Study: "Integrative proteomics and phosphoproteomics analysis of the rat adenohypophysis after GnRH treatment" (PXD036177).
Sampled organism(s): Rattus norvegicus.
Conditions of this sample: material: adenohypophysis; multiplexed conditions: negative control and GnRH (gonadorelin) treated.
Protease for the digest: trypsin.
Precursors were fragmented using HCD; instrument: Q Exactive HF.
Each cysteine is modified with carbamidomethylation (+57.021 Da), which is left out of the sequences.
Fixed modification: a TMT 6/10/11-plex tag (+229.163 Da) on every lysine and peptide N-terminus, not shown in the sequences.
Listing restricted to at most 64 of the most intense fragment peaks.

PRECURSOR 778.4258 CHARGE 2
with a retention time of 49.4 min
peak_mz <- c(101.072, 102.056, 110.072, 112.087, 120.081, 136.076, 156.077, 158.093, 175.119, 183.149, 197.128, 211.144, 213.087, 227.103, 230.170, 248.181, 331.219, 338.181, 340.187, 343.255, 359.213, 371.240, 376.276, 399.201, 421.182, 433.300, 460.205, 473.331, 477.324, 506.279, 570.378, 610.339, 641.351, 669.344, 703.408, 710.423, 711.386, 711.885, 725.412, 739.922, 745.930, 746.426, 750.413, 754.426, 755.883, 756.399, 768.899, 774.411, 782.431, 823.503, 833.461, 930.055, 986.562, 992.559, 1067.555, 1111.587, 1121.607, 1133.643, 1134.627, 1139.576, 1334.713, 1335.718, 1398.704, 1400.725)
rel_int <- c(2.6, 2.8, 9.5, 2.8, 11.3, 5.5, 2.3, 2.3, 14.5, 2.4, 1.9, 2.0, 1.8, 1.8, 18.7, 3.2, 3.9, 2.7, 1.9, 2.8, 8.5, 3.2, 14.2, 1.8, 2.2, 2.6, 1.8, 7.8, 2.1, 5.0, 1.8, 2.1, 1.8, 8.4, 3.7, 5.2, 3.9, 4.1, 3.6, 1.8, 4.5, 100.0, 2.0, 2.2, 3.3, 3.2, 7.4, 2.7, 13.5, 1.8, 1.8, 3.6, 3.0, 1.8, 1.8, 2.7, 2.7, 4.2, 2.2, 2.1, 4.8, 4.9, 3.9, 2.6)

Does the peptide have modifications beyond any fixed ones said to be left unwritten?
Yes. To be listed: oxidation on M8.

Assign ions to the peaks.
175.12	y1 +R
774.41	y6
359.21	b1 +E
506.28	b2 +F
669.34	b3 +Y
782.43	b4 +I
992.56	b6 +PL
1121.61	b7 +E
158.09	y1-NH3
371.24	y3-CH4SO
710.42	y6-CH4SO
756.40	y6-H2O
823.50	y7-CH4SO
986.56	y8-CH4SO
331.22	a1
641.35	a3
746.43	prec-CH4SO 2+
340.19	int. PLE
102.06	imm E
112.09	imm R-NH3
120.08	imm F
136.08	imm Y
230.17	tag ion

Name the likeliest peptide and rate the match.
EFYIPLEM(+15.99)LR
Match probability: 0.99

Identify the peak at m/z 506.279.
The annotation at m/z 506.279 is b2, which stands for the first 2 residues (EF), charge 1+.

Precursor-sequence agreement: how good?
The mass error is +3.3 ppm, as the calculated m/z is 778.4232.